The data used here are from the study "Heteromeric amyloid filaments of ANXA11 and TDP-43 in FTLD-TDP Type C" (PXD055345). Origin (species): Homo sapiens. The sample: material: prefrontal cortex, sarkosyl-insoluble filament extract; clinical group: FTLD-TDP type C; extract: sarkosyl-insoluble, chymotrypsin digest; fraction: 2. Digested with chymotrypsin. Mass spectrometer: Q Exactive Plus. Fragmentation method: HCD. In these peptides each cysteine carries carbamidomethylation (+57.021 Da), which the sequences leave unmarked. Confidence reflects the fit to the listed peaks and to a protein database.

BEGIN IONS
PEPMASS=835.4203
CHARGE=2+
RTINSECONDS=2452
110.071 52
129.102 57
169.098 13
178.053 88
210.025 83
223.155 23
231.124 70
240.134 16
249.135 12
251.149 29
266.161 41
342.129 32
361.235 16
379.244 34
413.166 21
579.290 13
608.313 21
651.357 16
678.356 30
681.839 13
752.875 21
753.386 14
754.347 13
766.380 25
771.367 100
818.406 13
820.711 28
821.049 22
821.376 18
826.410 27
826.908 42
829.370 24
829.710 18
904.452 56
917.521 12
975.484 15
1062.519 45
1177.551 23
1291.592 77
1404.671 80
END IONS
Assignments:
110.071: Imm-H
169.098: internal AP
223.155: internal HI-CO
249.135: b2-NH3
251.149: internal HI
266.161: b2
361.235: b3-H2O
379.244: b3
579.290: y5
608.313: b5
678.356: y6
681.839: b12^2+
752.875: b14^2+
766.380: b7
771.367: y14^2+
826.410: precursor-H2O^2+
826.908: precursor-NH3^2+
904.452: y8
975.484: y9
1062.519: y10
1177.551: y11
1291.592: y12
1404.671: y13
Proposed peptide: KHINDSAPEVRDAAF - 0.99
Modified residues: none
Chemical formula: C72H112N22O24
Calculated monoisotopic mass: 1668.8220 Da
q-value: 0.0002
From protein: Cytoskeleton-associated protein 5 (CKAP5, Q14008)
Residues: 446-460